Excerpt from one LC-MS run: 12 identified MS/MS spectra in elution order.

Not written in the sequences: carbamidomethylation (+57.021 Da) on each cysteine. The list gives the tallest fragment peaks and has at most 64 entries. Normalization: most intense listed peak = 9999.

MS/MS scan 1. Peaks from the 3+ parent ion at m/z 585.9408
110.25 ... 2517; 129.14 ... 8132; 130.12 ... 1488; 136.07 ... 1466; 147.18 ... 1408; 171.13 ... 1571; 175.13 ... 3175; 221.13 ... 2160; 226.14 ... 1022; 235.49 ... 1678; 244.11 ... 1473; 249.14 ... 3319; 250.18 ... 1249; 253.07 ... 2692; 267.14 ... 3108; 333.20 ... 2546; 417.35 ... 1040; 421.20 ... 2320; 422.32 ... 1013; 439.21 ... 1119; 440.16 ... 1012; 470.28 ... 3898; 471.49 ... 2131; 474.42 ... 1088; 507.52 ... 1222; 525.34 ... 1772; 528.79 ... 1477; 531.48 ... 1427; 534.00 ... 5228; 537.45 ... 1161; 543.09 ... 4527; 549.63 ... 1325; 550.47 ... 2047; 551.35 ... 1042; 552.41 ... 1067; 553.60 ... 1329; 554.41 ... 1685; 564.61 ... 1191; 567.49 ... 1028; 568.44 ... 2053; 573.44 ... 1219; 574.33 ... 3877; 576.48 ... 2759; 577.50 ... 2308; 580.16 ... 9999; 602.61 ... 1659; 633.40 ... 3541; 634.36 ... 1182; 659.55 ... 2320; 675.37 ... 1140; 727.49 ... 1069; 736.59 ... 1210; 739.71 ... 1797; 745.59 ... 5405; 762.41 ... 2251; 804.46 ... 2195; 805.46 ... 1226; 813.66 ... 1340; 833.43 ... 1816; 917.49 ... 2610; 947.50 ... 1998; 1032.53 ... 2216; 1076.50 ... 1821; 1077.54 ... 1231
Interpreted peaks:
y1 +R: 175.13
y3 +SA: 333.20
y4 +H: 470.28
y5 +Y: 633.40
y6 +E: 762.41
y7 +A: 833.43
y7^2: 417.35
y8 +N: 947.50
y8^2: 474.42
y9 +E: 1076.50
y11^2 +LK: 659.55
y13^2 +GD: 745.59
y14^3 +H: 543.09
b2 +EH: 267.14
b4 +GD: 439.21
b5 +L: 552.41
b2-H2O: 249.14
b4-H2O: 421.20
p-H2O^3: 580.16
immonium Y: 136.07
y5+i: 634.36
y9+i: 1077.54
Call: EHGDLKENAEYHSAR (confidence 0.99)
Intensity explained: 43%; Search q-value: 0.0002

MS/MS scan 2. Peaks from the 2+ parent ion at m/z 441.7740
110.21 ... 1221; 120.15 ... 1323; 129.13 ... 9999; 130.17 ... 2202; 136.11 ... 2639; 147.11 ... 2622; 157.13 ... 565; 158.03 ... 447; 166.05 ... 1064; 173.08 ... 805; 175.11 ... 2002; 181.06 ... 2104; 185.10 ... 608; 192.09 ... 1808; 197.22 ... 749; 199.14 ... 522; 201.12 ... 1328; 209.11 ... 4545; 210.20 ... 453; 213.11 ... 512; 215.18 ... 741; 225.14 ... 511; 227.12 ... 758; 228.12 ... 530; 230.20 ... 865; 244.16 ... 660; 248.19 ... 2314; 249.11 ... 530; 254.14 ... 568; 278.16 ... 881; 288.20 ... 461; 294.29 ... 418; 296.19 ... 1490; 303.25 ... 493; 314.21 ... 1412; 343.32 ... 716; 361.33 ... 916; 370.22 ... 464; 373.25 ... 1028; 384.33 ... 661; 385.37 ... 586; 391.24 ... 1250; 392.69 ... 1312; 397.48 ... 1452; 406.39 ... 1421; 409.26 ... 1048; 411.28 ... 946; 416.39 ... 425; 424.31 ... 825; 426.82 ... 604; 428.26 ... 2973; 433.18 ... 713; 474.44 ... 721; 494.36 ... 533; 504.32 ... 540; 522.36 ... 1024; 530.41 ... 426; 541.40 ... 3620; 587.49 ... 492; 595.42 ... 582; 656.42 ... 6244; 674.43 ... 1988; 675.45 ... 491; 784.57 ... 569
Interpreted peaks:
y1 +K: 147.11
y2 +T: 248.19
y3 +L: 361.33
y4 +I: 474.44
y5 +I: 587.49
y5^2: 294.29
y6 +S: 674.43
y7^2 +H: 406.39
b2 +AH: 209.11
b3 +S: 296.19
b4 +I: 409.26
b5 +I: 522.36
y1-H2O: 129.13
y2-H2O: 230.20
y3-H2O: 343.32
y6-H2O: 656.42
b3-H2O: 278.16
b4-H2O: 391.24
b5-H2O: 504.32
a2: 181.06
a5: 494.36
immonium H: 110.21
y6+i: 675.45
Call: AHSIILTK (confidence 0.99)
Intensity explained: 52%; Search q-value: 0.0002

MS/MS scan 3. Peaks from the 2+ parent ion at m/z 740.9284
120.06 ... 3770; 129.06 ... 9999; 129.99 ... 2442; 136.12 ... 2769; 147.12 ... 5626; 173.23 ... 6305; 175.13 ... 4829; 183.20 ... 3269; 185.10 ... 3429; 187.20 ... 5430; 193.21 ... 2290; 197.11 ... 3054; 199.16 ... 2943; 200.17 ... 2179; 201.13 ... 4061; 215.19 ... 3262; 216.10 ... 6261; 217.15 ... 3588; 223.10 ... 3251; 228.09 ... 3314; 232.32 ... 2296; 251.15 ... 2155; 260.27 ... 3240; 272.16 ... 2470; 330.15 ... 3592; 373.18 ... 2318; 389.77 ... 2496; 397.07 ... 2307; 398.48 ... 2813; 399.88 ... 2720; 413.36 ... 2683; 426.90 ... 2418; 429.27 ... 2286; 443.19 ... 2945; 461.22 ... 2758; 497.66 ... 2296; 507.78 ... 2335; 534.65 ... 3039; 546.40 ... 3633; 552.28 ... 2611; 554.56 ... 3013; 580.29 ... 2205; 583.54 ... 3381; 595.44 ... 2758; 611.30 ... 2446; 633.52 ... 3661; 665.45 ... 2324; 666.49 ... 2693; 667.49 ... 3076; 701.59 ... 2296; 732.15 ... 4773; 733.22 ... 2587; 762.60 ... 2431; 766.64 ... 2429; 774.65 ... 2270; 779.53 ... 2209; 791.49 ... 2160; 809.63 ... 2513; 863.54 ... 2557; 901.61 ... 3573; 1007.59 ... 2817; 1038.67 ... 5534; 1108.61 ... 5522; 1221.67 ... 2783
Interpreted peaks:
y1 +K: 147.12
y2 +I: 260.27
y3 +I: 373.18
y6 +TLN: 701.59
y8 +SI: 901.61
y9 +H: 1038.67
y11^2 +NI: 633.52
b2 +NT: 216.10
b3 +N: 330.15
b4 +I: 443.19
b5 +H: 580.29
b6 +S: 667.49
b10: 1108.61
b11 +I: 1221.67
y1-H2O: 129.06
b2-NH3: 199.16
b8-H2O: 863.54
a5: 552.28
p-H2O^2: 732.15
Call: NTNIHSITLNIIK (confidence 0.99)
Intensity explained: 36%; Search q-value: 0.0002

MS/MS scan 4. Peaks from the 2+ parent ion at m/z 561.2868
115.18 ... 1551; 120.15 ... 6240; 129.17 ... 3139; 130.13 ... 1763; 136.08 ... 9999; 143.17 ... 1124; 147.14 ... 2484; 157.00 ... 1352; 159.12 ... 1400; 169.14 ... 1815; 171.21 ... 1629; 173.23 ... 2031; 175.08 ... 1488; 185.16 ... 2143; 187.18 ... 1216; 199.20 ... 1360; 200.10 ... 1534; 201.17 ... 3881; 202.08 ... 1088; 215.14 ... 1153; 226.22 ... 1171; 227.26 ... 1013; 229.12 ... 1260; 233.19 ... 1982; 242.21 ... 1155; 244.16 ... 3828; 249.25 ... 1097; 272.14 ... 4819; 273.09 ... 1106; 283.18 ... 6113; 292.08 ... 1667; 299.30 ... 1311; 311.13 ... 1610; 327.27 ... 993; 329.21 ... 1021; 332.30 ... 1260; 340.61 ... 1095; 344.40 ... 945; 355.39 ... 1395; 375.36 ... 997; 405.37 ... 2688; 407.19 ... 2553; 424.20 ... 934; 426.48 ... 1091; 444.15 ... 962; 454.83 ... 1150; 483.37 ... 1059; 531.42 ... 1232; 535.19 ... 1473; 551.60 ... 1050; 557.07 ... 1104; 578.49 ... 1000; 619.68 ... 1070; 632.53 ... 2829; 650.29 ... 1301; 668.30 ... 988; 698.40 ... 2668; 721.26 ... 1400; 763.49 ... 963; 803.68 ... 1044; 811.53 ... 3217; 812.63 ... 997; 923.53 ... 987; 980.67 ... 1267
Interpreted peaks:
y1 +K: 147.14
y2 +P: 244.16
y3 +Y: 407.19
y4 +Q: 535.19
y5 +Y: 698.40
y6 +I: 811.53
b2 +YF: 311.13
b3 +I: 424.20
y1-H2O: 129.17
a2: 283.18
immonium F: 120.15
y6+i: 812.63
Call: YFIYQYPK (confidence 0.99)
Intensity explained: 30%; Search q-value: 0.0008

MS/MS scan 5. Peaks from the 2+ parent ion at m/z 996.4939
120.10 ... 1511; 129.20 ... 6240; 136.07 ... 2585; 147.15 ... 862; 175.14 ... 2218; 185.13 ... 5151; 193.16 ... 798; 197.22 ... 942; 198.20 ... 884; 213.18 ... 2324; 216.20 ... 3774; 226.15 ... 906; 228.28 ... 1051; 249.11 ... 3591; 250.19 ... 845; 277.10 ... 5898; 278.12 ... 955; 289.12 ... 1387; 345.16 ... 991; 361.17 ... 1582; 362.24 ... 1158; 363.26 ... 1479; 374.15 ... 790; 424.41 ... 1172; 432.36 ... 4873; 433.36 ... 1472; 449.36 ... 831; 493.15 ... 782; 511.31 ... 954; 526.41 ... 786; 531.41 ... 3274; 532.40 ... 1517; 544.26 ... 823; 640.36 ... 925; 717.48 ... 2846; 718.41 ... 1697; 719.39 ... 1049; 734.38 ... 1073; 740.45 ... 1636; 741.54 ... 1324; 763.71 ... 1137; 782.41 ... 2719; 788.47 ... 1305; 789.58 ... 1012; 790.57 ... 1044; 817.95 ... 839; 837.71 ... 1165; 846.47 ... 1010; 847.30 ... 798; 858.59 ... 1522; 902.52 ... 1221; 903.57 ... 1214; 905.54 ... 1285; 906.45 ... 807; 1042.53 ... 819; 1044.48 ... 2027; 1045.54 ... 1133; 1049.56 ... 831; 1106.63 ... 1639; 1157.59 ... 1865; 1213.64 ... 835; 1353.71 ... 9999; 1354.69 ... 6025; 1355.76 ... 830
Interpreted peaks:
y1 +R: 175.14
y2 +N: 289.12
y6: 782.41
y8 +FD: 1044.48
y9 +I: 1157.59
y11 +PV: 1353.71
y14^2 +FSK: 858.59
b2 +IY: 277.10
b3 +F: 424.41
b4 +S: 511.31
b4-H2O: 493.15
a2: 249.11
immonium F: 120.10
immonium Y: 136.07
y8+i: 1045.54
y11+i: 1354.69
Call: IYFSKPVIFDNYSENR (confidence 0.99)
Intensity explained: 38%; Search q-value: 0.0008

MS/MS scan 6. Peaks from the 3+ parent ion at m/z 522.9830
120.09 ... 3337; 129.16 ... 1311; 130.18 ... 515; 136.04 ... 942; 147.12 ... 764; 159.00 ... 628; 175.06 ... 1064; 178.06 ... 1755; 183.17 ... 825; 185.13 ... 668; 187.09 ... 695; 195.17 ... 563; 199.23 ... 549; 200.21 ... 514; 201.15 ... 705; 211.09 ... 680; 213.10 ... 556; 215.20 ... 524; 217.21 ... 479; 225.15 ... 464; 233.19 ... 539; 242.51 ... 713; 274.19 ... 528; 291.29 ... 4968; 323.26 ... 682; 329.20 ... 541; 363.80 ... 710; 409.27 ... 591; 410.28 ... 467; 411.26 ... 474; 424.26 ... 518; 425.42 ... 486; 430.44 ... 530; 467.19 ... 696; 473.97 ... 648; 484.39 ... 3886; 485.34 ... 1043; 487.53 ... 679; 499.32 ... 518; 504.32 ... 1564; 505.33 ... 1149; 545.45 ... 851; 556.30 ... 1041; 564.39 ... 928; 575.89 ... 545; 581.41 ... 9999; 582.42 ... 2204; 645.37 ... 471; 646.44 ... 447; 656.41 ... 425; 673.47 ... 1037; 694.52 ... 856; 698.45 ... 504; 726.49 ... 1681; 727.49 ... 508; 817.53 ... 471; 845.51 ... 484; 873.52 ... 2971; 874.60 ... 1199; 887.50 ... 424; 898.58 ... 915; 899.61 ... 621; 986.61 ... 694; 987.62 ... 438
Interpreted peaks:
y1 +R: 175.06
y2 +V: 274.19
y4 +PL: 484.39
y5 +P: 581.41
y5^2: 291.29
y6 +L: 694.52
y8 +GF: 898.58
b5: 556.30
b7 +IG: 726.49
b7^2: 363.80
b8 +F: 873.52
b9 +L: 986.61
y5-NH3: 564.39
b4-H2O: 409.27
immonium F: 120.09
y4+i: 485.34
y5+i: 582.42
b7+i: 727.49
b8+i: 874.60
y8+i: 899.61
b9+i: 987.62
Call: KVAQEIGFLPPLVR (confidence 0.99)
Intensity explained: 58%; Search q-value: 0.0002

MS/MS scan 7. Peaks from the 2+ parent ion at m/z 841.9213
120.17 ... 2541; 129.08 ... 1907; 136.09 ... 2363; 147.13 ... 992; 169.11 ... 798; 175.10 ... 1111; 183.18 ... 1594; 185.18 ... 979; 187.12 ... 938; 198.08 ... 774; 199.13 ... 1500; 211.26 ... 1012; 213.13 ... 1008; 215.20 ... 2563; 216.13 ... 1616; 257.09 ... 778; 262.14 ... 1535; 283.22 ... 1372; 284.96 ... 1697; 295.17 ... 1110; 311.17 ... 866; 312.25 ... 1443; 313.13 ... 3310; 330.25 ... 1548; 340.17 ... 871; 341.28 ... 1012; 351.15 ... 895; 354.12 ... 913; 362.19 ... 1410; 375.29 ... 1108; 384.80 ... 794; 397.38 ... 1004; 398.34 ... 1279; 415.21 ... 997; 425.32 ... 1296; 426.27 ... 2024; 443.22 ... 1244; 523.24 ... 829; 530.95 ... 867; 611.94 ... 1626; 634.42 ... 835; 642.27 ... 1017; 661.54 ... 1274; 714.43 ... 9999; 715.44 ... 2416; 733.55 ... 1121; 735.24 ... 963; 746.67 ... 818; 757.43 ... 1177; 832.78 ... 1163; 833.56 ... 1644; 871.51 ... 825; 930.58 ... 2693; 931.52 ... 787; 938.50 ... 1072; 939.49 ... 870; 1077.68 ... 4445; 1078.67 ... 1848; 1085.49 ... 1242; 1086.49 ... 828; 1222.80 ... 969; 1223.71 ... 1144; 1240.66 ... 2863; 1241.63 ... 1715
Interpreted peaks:
y1 +R: 175.10
y2 +S: 262.14
y3 +I: 375.29
y6 +PEI: 714.43
y8 +TD: 930.58
y9 +F: 1077.68
y10 +Y: 1240.66
b3 +QSN: 330.25
b4 +L: 443.22
y10-NH3: 1223.71
b2-H2O: 198.08
b2-NH3: 199.13
b3-H2O: 312.25
b3-NH3: 313.13
b4-H2O: 425.32
b4-NH3: 426.27
b6-H2O: 735.24
a4 or y7^2: 415.21
immonium F: 120.17
immonium Y: 136.09
y6+i: 715.44
y8+i: 931.52
y9+i: 1078.67
y10+i: 1241.63
Call: QSNLYFTDPEIISR (confidence 0.99)
Intensity explained: 53%; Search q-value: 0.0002

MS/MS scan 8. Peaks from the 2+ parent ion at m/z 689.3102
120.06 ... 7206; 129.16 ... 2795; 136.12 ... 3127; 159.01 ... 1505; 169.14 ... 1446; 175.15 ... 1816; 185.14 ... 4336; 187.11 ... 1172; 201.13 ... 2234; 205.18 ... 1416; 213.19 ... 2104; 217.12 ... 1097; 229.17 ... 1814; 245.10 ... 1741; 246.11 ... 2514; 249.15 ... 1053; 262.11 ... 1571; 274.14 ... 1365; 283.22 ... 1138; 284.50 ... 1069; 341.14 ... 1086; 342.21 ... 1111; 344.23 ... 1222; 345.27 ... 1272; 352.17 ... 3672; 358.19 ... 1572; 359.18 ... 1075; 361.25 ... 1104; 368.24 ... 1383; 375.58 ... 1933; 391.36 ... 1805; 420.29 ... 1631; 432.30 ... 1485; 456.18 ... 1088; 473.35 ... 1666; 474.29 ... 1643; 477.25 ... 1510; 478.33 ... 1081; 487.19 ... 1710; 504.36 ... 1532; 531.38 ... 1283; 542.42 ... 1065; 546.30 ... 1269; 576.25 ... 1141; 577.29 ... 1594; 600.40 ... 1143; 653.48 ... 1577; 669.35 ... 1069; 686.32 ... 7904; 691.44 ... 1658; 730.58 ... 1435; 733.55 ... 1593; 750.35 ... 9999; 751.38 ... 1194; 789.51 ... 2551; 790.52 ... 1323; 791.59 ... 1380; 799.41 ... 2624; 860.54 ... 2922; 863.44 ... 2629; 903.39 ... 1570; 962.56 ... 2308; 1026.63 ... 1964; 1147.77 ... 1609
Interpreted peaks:
y1 +R: 175.15
y2 +S: 262.11
y3 +E: 391.36
y6 +PM[Oxidation]D: 750.35
y7 +L: 863.44
y7^2: 432.30
y8 +Y: 1026.63
b2 +FG: 205.18
b3 +F: 352.17
b2-H2O: 187.11
a4: 487.19
a5: 600.40
immonium Y: 136.12
y6+i: 751.38
Call: FGFYLPM[Oxidation]DESR (confidence 0.99)
Intensity explained: 27%; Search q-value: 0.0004

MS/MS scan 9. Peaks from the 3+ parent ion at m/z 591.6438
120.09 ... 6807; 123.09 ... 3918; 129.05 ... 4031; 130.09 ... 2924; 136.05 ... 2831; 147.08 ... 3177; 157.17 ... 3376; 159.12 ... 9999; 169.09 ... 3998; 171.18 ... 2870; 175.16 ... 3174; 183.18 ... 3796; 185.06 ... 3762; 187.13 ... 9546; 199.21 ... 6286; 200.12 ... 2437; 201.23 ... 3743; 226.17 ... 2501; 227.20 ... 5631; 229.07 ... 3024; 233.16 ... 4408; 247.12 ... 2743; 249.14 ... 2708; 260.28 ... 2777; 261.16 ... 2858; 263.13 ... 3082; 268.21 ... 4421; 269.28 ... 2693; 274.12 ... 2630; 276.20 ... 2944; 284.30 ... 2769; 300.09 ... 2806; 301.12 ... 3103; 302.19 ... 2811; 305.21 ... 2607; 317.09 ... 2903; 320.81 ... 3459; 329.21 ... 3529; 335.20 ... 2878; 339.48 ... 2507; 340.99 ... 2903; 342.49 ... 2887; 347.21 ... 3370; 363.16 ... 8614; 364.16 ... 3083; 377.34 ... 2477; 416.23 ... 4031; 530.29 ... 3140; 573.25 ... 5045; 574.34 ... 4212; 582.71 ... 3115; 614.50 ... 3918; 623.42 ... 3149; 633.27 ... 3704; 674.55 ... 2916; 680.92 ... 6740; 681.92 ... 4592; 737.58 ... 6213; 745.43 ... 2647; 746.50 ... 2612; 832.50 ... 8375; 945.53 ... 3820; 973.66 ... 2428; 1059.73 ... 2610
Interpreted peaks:
y1 +R: 175.16
y5: 674.55
y6 +A: 745.43
y7 +S: 832.50
y8 +L: 945.53
y9 +N: 1059.73
y9^2: 530.29
y10^2 +W: 623.42
y11^2 +D: 680.92
y12^2 +L: 737.58
b2 +DA: 187.13
b3 +L: 300.09
y1-H2O: 157.17
immonium W: 159.12
Call: DALLDWNLSAEKLER (confidence 0.99)
Intensity explained: 28%; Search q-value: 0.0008

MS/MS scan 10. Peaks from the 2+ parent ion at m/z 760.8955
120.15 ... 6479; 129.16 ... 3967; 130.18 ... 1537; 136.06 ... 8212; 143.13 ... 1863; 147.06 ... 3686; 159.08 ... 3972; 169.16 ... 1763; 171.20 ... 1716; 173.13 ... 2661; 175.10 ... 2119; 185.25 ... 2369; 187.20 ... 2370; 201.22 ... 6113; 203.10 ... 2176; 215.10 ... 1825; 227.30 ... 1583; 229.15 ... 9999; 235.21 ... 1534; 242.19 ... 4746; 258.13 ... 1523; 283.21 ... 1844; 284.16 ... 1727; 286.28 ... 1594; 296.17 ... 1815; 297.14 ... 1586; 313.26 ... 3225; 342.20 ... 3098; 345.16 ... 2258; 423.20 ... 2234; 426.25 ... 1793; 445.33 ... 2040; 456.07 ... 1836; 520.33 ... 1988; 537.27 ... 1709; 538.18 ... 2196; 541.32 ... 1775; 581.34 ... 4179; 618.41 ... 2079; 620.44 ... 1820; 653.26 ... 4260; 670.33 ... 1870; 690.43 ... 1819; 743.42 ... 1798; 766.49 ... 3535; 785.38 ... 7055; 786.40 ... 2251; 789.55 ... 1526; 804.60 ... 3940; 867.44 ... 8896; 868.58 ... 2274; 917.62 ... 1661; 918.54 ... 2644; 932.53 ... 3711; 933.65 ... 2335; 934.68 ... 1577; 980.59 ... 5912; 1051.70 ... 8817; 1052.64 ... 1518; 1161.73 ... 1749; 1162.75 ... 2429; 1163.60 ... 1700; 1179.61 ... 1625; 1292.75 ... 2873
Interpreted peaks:
y1 +K: 147.06
y3 +FE: 423.20
y4 +D: 538.18
y5 +D: 653.26
y6 +I: 766.49
y7 +T: 867.44
y8 +L: 980.59
y9 +A: 1051.70
y10 +Q: 1179.61
y11 +L: 1292.75
b2 +VE: 229.15
b3 +L: 342.20
b5 +QA: 541.32
b8 +LTI: 868.58
y1-H2O: 129.16
y2-H2O: 258.13
y4-H2O: 520.33
a2: 201.22
immonium F: 120.15
y9+i: 1052.64
Call: VELQALTIDDFEK (confidence 0.99)
Intensity explained: 43%; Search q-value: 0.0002

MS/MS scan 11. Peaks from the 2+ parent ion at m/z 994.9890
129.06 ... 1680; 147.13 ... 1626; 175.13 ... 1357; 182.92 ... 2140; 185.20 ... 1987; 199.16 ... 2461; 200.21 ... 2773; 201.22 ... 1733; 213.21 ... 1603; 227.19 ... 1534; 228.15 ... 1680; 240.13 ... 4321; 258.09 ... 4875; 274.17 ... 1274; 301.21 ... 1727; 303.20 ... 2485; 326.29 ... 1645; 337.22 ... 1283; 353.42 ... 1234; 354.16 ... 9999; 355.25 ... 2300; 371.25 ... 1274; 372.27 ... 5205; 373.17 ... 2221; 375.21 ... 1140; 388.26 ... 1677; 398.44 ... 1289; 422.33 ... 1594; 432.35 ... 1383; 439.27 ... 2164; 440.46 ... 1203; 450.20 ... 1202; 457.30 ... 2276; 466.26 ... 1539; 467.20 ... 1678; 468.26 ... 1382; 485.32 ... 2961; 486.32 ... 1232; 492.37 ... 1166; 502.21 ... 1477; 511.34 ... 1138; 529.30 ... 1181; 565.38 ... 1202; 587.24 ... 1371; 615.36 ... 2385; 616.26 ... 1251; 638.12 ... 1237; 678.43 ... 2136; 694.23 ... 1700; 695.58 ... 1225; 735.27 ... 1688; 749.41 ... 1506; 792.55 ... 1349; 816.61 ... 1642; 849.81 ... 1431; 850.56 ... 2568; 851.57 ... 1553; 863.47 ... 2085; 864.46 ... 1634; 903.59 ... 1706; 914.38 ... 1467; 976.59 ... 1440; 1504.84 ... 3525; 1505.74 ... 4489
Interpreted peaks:
y2 +HF: 303.20
y3 +Y: 466.26
y5 +IV: 678.43
y8 +GAG: 863.47
y9 +I: 976.59
y14: 1504.84
b2 +EQ: 258.09
b3 +N: 372.27
b4 +I: 485.32
b2-H2O: 240.13
b3-H2O: 354.16
b4-H2O: 467.20
b15-H2O: 1505.74
a4: 457.30
y4 or b5-NH3: 565.38
b4+i: 486.32
Call: EQNIPTDNTIGAGIVYHF (confidence 0.99)
Intensity explained: 40%; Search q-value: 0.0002

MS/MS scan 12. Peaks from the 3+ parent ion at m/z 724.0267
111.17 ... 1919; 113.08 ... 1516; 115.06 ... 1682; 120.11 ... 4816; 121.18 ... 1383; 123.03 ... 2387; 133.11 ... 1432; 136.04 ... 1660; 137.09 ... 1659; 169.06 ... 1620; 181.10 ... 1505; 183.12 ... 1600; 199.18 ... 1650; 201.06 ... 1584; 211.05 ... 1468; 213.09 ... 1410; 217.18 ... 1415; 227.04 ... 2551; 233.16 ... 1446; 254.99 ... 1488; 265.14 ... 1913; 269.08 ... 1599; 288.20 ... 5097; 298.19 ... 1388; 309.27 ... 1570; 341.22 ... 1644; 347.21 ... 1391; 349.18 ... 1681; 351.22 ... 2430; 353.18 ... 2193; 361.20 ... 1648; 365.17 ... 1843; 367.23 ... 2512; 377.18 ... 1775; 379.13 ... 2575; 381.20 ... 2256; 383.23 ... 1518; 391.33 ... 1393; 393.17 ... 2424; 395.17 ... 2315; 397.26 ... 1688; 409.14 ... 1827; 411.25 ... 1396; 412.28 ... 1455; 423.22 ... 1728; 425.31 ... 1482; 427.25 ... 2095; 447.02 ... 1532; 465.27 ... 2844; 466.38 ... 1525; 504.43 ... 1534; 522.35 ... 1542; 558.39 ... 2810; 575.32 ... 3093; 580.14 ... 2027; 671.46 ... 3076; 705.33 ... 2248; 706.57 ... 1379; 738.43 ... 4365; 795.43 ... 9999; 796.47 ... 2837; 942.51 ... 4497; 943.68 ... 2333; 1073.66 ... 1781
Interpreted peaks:
y2 +LR: 288.20
y4 +TD: 504.43
y5 +A: 575.32
y6 +Y: 738.43
y7 +G: 795.43
y8 +F: 942.51
y9 +M: 1073.66
b3 +IIN: 341.22
b4 +A: 412.28
b6 +CV: 671.46
a2: 199.18
immonium F: 120.11
immonium Y: 136.04
y7+i: 796.47
y8+i: 943.68
Call: IINACVPLSEMFGYATDLR (confidence 0.99)
Intensity explained: 36%; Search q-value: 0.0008

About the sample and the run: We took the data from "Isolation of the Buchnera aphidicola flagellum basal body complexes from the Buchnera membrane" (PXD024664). Organism of origin: Buchnera aphidicola str. APS (Acyrthosiphon pisum). Tests a procedure to isolate flagellum basal body complexes from the membrane of the aphid endosymbiont Buchnera aphidicola. Samples were taken at five successive purification steps (lysate, pH 10, first spin, third spin, final pellet) and analysed by proteomics to follow the enrichment of flagellum-related proteins. The sample: strain: APS (symbiont of Acyrthosiphon pisum); material: Buchnera cells isolated from pea aphids; host: Acyrthosiphon pisum line LSR1, 4th instar. The protease used was trypsin. MS/MS acquired on Orbitrap Fusion. Fragment masses are of low resolution, good to about 0.5 m/z.